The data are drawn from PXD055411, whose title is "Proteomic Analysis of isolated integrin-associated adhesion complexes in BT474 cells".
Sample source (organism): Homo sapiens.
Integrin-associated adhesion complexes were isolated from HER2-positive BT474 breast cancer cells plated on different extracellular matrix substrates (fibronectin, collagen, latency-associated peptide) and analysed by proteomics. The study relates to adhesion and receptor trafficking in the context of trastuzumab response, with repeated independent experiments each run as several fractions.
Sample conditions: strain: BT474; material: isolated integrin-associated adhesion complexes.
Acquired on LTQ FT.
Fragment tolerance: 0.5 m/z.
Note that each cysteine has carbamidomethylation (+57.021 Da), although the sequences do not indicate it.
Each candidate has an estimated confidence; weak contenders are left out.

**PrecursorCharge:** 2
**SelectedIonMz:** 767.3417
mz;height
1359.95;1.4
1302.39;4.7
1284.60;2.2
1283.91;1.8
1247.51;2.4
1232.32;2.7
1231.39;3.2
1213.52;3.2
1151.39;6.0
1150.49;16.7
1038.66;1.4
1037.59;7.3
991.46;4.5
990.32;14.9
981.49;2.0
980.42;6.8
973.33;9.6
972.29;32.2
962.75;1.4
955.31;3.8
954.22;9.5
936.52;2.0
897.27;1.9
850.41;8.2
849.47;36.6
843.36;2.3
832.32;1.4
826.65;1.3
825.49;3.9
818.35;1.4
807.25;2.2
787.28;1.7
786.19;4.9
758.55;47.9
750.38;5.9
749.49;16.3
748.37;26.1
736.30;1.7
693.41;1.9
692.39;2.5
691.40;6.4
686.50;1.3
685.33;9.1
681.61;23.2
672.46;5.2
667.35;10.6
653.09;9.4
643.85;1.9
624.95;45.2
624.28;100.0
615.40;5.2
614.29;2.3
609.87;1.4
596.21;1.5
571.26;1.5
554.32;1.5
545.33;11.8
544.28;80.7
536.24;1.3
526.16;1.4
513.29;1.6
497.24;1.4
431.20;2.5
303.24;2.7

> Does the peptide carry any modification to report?
Yes, modified as follows: oxidation on P6 and oxidation on P12.

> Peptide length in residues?
A total of 17 residues.

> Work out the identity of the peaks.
[(624.28, "y(13)^2"), (544.28, "y(6)"), (758.55, "p-18^2"), (849.47, "y(9)"), (972.29, "b(11)-18"), (748.37, "y(8)"), (681.61, "y(15)^2"), (1150.49, "y(12)"), (749.49, "y(8) M+1"), (990.32, "b(11)"), (545.33, "y(6) M+1"), (667.35, "b(8)-18"), (973.33, "b(11)-18 M+1"), (653.09, "y(14)^2"), (685.33, "b(8)"), (850.41, "y(9) M+1"), (1037.59, "y(11)"), (980.42, "y(10)"), (691.40, "y(7)"), (1151.39, "y(12) M+1"), (672.46, "y(15)-18^2"), (615.40, "y(13)-18^2"), (786.19, "b(9)"), (1302.39, "b(15)"), (991.46, "b(11) M+1"), (825.49, "b(10)-18"), (1231.39, "b(14)"), (1213.52, "b(14)-18"), (303.24, "y(3)"), (1232.32, "b(14) M+1"), (431.20, "y(5)"), (692.39, "y(7) M+1"), (1247.51, "y(13)"), (843.36, "b(10)"), (1284.60, "b(15)-18"), (981.49, "y(10) M+1"), (787.28, "b(9) M+1"), (1038.66, "y(11) M+1"), (686.50, "b(8) M+1"), (826.65, "b(10)-18 M+1")]

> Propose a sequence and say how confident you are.
GDGGPP[Oxidation]GMTGFP[Oxidation]GAAGR
Assignment confidence: 95%
Competing matches: GDGGP[Oxidation]PGMTGFP[Oxidation]GAAGR (5%)
The doubt is over which residue is modified.